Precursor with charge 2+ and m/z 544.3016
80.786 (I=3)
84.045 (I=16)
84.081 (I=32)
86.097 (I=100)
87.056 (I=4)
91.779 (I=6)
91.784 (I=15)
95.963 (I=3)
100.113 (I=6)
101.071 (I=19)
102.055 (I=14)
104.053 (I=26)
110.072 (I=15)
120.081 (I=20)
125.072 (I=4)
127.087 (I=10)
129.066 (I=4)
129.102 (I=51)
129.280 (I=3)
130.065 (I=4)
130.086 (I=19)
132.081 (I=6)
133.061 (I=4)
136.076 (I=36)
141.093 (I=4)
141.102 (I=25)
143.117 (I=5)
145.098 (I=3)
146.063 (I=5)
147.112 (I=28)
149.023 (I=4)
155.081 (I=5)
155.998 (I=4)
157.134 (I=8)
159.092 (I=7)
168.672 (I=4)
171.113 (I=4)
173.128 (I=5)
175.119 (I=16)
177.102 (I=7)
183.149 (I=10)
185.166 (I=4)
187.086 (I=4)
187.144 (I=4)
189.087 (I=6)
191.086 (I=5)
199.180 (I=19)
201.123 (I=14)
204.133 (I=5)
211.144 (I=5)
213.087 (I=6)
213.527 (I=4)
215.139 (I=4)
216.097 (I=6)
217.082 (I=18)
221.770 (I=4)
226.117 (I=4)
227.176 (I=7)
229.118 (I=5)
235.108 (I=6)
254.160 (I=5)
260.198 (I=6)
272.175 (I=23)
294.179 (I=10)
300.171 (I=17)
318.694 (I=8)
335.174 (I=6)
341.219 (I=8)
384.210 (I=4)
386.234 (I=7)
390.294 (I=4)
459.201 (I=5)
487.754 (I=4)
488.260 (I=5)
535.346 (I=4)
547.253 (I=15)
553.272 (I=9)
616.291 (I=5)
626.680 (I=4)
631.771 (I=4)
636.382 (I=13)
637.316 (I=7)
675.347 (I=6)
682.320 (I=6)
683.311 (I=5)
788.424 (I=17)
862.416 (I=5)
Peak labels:
  147.112 y1
  204.133 y2
  335.174 y3
  547.253 y5
  675.347 y6
  788.424 y7
  487.754 y8++
  300.171 b2
  129.102 y1-H2O
  130.086 y1-NH3
  272.175 a2
  84.081 Imm-K-NH3
  86.097 Imm-L/I
  104.053 Imm-M
  159.092 Imm-W
Putative peptide: LWLKPDMGK
Confidence in the match: secure, 99%
PTMs: none
Molecular formula: C51H82N12O12S
Precursor mass error: -0.9 ppm
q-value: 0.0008
Protein match: Rabphilin-3A (Rph3a, P47708)
Protein positions: 579-587
Protein's organism: Mus musculus
Precursor neutral mass: 1086.589 Da

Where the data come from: Sample: Mus musculus. Conditions of this sample: material: retina; genotype: wild type; health: healthy; time: postnatal day 38; setting: dark rearing to postnatal day 28, then cyclic light rearing for 9 days; sex: male. Digestion: trypsin. For these measurements the instrument was Q Exactive and fragmentation was done by HCD.